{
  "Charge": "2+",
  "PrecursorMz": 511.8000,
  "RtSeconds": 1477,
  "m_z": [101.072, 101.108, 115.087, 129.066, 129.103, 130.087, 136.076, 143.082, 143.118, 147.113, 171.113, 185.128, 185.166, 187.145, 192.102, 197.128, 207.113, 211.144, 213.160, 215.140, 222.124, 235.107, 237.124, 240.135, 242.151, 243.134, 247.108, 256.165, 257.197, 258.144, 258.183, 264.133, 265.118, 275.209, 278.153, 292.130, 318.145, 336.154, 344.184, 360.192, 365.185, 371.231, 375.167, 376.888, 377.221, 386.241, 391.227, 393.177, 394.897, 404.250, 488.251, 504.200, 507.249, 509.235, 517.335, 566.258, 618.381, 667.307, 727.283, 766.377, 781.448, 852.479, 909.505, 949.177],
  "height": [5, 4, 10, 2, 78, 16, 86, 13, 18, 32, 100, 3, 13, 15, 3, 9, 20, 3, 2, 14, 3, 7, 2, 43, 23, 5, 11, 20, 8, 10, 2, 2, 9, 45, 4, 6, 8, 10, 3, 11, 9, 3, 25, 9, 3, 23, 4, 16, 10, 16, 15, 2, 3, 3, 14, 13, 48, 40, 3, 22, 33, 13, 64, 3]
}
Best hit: LGAYTIEKK (prob. 99%)
Mods: none; Elemental formula: C47H79N11O14; Calculated mass: 1021.5808 Da; Precursor mass error: +4.5 ppm; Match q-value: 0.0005; Source protein: Lipoprotein (HMPREF9195_00857, A0AA87NMN1); Residues: 76-84
Assigned peaks: int(GA-CO) (101.072); immonium K (101.108); int(GA) (129.066); y1-H2O (129.103); y1-NH3 (130.087); immonium Y (136.076); a2 (143.118); y1 (147.113); b2 (171.113); int(TI-CO) (187.145); int(TI-H2O) (197.128); int(AY-CO) (207.113); int(TI) (215.140); int(AY) (235.107); int(YT-CO) (237.124); int(EK-H2O) (240.135); b3 (242.151); int(IE) (243.134); int(YT-H2O) (247.108); y2-H2O (257.197); int(EK) (258.144); y2-NH3 (258.183); int(YT) (265.118); y2 (275.209); int(GAY) (292.130); int(AYT-H2O) (318.145); int(AYT) (336.154); int(TIE) (344.184); int(IEK) (371.231); y3-H2O (386.241); y6^2 (391.227); int(GAYT) (393.177); y3 (404.250); b5-H2O (488.251); int(YTIE) (507.249); y4 (517.335); y5 (618.381); y6 (781.448); y7 (852.479); y8 (909.505)
Probable second peptide in the scan: AAIVTGGSSMK (2+), giving b2 (143.082); b3 (256.165); y2 (278.153); y3 (365.185); y6 (566.258); y7 (667.307); y8 (766.377)

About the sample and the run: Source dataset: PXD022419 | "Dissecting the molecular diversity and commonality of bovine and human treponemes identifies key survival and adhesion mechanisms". The sample: material: cell pellet. Proteins were cut into peptides with trypsin. Data acquired on Q Exactive.